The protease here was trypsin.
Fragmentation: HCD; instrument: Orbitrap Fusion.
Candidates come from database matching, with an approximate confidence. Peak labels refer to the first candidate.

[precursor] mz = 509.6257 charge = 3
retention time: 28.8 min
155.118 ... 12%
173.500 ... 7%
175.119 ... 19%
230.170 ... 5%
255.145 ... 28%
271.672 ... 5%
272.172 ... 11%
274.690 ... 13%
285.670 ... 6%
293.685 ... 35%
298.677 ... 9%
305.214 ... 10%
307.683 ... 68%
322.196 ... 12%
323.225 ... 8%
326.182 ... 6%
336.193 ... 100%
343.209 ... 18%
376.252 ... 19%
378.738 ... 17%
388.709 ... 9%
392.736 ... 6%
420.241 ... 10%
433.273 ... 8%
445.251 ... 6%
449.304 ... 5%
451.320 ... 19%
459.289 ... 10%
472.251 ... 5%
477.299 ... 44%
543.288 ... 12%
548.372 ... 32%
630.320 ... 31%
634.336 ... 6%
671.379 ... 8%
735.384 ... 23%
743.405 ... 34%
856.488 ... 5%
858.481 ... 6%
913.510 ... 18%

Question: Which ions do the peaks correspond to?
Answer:
y(1) +R: 175.119
y(2) +P: 272.172
y(3) +A: 343.209
y(4) +E: 472.251
y(5) +A: 543.288
y(6) +S: 630.320
y(7) +L: 743.405
y(8) +I: 856.488
y(9) +G: 913.510
b(1) +[TMTpro]-A: 376.252
b(2) +T: 477.299
b(3)++ +H: 307.683
b(4) +G: 671.379
b(4)++: 336.193
b(5)++ +I: 392.736
y(2)-NH3: 255.145
y(3)-NH3: 326.182
b(2)-H2O: 459.289
b(3)-H2O++: 298.677
a(2): 449.304
cleaved tag: 305.214

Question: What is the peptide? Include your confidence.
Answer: [TMTpro]-ATHGILSAEAPR
Reliability: 0.99

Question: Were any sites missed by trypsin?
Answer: No missed sites.